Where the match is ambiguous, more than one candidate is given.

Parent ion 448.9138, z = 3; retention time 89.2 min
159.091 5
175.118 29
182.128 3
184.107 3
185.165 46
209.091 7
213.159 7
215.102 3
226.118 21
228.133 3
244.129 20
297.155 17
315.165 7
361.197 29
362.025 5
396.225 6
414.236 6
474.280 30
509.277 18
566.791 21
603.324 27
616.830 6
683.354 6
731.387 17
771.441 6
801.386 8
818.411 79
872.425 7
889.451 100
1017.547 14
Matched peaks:
889.451 y7+
818.411 y6+
185.165 a2+
474.280 y3+
361.197 y2+
175.118 y1+
603.324 y4+
566.791 y9++
244.129 DK internal
509.277 y8++
731.387 y5+
1017.547 y8+
801.386 y6-NH3+
315.165 DKA internal
213.159 b2+
872.425 y7-NH3+
414.236 VDKA internal
159.091 immonium W
215.102 VD internal
Proposed peptides:
* IVDKASQELWR - 0.99
Modifications: none
Chemical formula: C60H97N17O18
Matched intensity: 85%
Bonds covered: 9 of 10

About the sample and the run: The sample: organism: Trichodesmium; material: colonies of mixed morphology; setting: open ocean surface, subtropical Atlantic; extract: SDS protein extract, tryptic digest. Digestion enzyme: trypsin. Source instrument: Q Exactive HF.